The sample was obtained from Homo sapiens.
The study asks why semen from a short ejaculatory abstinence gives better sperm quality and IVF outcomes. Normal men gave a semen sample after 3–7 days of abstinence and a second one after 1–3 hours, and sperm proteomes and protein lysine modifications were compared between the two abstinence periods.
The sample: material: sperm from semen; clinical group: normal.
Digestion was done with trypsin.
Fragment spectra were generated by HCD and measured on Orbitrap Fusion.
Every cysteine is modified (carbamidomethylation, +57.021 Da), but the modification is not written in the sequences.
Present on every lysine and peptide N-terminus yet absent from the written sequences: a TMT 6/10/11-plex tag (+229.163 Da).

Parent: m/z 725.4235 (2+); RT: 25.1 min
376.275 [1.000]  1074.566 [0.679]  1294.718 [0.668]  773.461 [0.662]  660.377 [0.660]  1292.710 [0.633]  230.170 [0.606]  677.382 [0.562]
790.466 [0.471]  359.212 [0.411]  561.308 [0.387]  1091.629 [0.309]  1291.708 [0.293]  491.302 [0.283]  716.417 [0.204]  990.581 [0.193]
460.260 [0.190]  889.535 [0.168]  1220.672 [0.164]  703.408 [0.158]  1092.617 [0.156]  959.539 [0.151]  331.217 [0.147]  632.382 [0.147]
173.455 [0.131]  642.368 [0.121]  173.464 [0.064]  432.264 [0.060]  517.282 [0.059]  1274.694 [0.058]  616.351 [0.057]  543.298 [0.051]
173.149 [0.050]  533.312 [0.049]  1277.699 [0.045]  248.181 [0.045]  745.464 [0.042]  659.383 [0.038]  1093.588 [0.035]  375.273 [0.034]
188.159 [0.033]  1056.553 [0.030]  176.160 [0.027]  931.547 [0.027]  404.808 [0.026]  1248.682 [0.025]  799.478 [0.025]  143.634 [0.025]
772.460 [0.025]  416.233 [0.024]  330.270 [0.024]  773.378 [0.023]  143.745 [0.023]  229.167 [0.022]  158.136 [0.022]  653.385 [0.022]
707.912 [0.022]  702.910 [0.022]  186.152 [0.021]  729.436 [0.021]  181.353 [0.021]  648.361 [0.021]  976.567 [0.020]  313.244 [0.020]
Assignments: whole tag = 230.170; a1 = 331.217; b1 = 359.212; y1 = 376.275; a2 = 432.264; b2 = 460.260; y2 = 491.302; a3 = 533.312; b3-H2O = 543.298; b3 = 561.308; a4 = 632.382; b4-H2O = 642.368; b4 = 660.377; y3 = 677.382; precursor-H2O++ = 716.417; a5 = 745.464; y4-H2O = 772.460; b5 = 773.461; y4 = 790.466; y5 = 889.535; a6 = 931.547; b6 = 959.539; y6 = 990.581; b7-H2O = 1056.553; b7 = 1074.566; y7 = 1091.629
Suggested sequence: ETTVIWDK
Estimated confidence: 0.99
Runners-up: none in contention
Modifications: only the fixed ones; Mass error: +3.0 ppm; Share of listed intensity explained: 71%; Bonds covered: 7 of 7; Protein: Glycerol kinase 2 (GK2, Q14410); Order not shown by the fragments: none